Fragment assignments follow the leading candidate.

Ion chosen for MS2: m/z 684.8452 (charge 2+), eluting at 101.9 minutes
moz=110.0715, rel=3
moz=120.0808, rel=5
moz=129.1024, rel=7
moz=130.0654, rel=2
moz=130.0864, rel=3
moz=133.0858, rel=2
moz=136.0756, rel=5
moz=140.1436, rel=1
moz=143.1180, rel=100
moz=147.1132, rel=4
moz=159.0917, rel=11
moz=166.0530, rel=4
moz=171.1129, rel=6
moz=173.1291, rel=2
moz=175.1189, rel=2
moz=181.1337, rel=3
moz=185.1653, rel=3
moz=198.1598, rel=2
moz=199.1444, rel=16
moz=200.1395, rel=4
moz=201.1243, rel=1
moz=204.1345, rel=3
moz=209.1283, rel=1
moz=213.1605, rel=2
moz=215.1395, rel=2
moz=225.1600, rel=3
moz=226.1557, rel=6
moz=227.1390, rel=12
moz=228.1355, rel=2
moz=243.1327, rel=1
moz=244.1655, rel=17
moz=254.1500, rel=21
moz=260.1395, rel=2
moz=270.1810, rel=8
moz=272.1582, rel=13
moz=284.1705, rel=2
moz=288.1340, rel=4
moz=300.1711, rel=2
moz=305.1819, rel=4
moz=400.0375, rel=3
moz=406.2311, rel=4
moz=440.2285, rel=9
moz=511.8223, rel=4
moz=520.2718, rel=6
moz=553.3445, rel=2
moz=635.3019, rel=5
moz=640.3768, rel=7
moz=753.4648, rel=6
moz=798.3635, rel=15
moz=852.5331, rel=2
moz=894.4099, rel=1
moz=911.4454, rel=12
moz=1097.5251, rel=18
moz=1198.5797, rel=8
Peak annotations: 129.1024 (y1-18); 130.0864 (y1-17); 136.0756 (Imm-Y); 143.1180 (a1); 147.1132 (y1); 159.0917 (Imm-W); 171.1129 (b1); 204.1345 (y2); 244.1655 (a2); 254.1500 (b2-18); 260.1395 (int TW-28); 272.1582 (b2); 288.1340 (int TW); 300.1711 (int WL); 305.1819 (y3); 406.2311 (y4); 440.2285 (b3-18); 520.2718 (y5); 635.3019 (y6); 798.3635 (y7); 894.4099 (y8-17); 911.4454 (y8); 1097.5251 (y9); 1198.5797 (y10)
Best hit: (+57.02)-ITWLYDNTTGK
Match confidence: 85%
Mods: carbamidomethylation on the N-terminus
Elemental formula: C62H93N15O20
Precursor error: +2.7 ppm
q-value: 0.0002
Protein's organism: Homo sapiens
Order not fixed by the main ion series: none

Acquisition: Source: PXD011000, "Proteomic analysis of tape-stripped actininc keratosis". Sample from Homo sapiens. Recorded for this sample: material: skin stratum corneum (tape strip); clinical group: actinic keratosis lesion. Proteins were proteolysed with trypsin. The peptide ions were fragmented by HCD; the mass spectrometer was Q Exactive.